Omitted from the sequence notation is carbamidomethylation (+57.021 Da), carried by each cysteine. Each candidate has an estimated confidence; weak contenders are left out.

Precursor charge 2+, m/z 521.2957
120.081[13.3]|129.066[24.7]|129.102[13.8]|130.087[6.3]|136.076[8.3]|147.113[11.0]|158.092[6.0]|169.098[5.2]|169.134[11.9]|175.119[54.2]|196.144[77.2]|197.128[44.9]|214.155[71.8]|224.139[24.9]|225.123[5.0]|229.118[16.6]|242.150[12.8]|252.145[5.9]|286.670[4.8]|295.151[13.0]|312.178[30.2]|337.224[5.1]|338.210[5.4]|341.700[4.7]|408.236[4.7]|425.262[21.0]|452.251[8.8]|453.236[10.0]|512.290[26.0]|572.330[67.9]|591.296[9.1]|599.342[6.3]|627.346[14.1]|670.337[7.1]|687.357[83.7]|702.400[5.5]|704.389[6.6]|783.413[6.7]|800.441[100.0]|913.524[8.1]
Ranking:
- QIIDFIHR - confident
Chemical formula: C48H76N14O12; Calculated mass: 1040.5767 Da; Explained intensity: 70%; Order not shown by the fragments: none
Peak assignments:
120.081[13.3] Imm-F|129.066[24.7] n/a|129.102[13.8] n/a|130.087[6.3] n/a|136.076[8.3] n/a|147.113[11.0] n/a|158.092[6.0] y1-NH3|169.098[5.2] n/a|169.134[11.9] n/a|175.119[54.2] y1|196.144[77.2] n/a|197.128[44.9] n/a|214.155[71.8] a2|224.139[24.9] b2-H2O|225.123[5.0] b2-NH3|229.118[16.6] internal ID|242.150[12.8] b2|252.145[5.9] n/a|286.670[4.8] y4 2+|295.151[13.0] y2-NH3|312.178[30.2] y2|337.224[5.1] b3-H2O|338.210[5.4] b3-NH3|341.700[4.7] n/a|408.236[4.7] y3-NH3|425.262[21.0] y3|452.251[8.8] b4-H2O|453.236[10.0] b4-NH3|512.290[26.0] precursor-H2O 2+|572.330[67.9] y4|591.296[9.1] n/a|599.342[6.3] n/a|627.346[14.1] n/a|670.337[7.1] n/a|687.357[83.7] y5|702.400[5.5] n/a|704.389[6.6] n/a|783.413[6.7] y6-NH3|800.441[100.0] y6|913.524[8.1] y7

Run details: Conditions of this sample: organism: Metallosphaera javensis; material: whole cells; treatment: none (host monoculture). Enzyme used for proteolysis: trypsin. Acquisition: HCD on Orbitrap Exploris 480.